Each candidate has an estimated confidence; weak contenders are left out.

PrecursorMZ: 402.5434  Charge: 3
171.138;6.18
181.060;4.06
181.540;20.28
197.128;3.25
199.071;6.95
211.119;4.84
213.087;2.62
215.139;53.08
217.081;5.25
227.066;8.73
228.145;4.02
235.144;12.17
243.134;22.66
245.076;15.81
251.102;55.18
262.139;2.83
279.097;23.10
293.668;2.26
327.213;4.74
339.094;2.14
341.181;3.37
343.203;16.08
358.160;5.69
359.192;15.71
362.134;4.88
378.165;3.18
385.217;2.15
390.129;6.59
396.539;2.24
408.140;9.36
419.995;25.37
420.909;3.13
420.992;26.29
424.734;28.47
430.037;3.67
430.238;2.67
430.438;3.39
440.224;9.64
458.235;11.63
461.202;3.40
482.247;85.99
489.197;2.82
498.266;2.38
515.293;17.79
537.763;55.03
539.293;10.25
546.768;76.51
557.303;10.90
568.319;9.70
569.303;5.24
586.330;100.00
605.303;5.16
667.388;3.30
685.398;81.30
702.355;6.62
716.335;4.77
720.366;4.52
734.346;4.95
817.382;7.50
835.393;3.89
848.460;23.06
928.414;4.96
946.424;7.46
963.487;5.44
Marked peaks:
* 262.139 = y2 +DK
* 359.192 = y3 +P
* 515.293 = y4 +R
* 586.330 = y5 +A
* 293.668 = y5 2+
* 685.398 = y6 +V
* 343.203 = y6 2+
* 848.460 = y7 +Y
* 424.734 = y7 2+
* 963.487 = y8 +D
* 482.247 = y8 2+
* 546.768 = y9 2+ +E
* 243.134 = b2 +LE
* 358.160 = b3 +D
* 341.181 = y3-H2O
* 498.266 = y4-NH3
* 568.319 = y5-H2O
* 569.303 = y5-NH3
* 667.388 = y6-H2O
* 537.763 = y9-H2O 2+
* 215.139 = a2
* 396.539 = p-H2O 3+
* 213.087 = internal PD
* 217.081 = internal ED-CO
* 227.066 = internal ED-H2O
* 228.145 = internal AR
* 245.076 = internal ED
* 251.102 = internal DY-CO
* 279.097 = internal DY
* 327.213 = internal VAR
* 378.165 = internal DYV
* 390.129 = internal EDY-H2O
* 408.140 = internal EDY
* 440.224 = internal ARPD
Proposed peptide: LEDYVARPDK
P(correct): 99%
Close rivals: -
Chemical formula: C53H84N14O18
Monoisotopic mass: 1204.6088 Da
Share of listed intensity explained: 78%
Bond coverage: 8 of 9
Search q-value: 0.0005
From protein: 26S proteasome regulatory subunit 6B (PSMC4, P43686)
Position in protein: 360-369
Neutral mass: 1204.608 Da
Residues the ladder does not order: D9-K10

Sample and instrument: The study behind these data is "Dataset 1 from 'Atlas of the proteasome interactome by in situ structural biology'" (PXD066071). The sample derives from Homo sapiens. Cells crosslinked with SDA and UV, streptavidin pull-down, TEV elution, digestion; peptides fractionated by size exclusion (Superdex 30) then SCX; Orbitrap Eclipse, BoxCar acquisition, optional FAIMS. Conditions of this sample: treatment: in situ SDA crosslinking with UV; fraction: SEC fraction 8. Protease used: trypsin. Acquisition was done on Orbitrap Eclipse.